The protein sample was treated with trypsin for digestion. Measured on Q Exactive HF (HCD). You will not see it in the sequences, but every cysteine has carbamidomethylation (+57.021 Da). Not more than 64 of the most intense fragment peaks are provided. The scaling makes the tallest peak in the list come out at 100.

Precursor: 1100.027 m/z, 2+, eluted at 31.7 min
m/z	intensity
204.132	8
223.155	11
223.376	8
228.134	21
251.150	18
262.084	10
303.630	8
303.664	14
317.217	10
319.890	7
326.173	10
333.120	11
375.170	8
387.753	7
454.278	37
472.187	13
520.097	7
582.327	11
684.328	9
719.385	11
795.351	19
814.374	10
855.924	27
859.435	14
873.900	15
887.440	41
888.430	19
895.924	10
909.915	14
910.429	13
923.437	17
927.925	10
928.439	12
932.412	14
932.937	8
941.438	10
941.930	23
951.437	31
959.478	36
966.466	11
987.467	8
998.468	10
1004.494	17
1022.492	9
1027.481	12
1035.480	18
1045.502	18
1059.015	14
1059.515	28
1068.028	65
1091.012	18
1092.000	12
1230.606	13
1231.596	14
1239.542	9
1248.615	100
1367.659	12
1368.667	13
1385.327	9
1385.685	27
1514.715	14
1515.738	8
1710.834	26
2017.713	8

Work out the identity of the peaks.
204.13	y2+
317.22	y3+
454.28	y4+
582.33	y5+
719.39	y6+
1004.49	y10+
1248.62	y12+
1385.69	y13+
1514.72	y14+
1710.83	y16+
855.92	y16++
228.13	b3+
375.17	b4+
814.37	b8+
951.44	b9+
941.93	b18++
998.47	b19++
987.47	y10-NH3+
1231.60	y12-NH3+
1368.67	y13-NH3+
472.19	b5-NH3+
887.44	b9-CH4SO+
923.44	a9+
1068.03	p-CH4SO++
1091.01	p-H2O++
223.16	internal-HI-CO
251.15	internal-HI
262.08	internal-M(+15.99)N
333.12	internal-AM(+15.99)N

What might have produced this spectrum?
1. GVAM(+15.99)NPVEHPFGGGNHQHIGK	0.99

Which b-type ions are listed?
b3, b4, b8, b9, b18 and b19.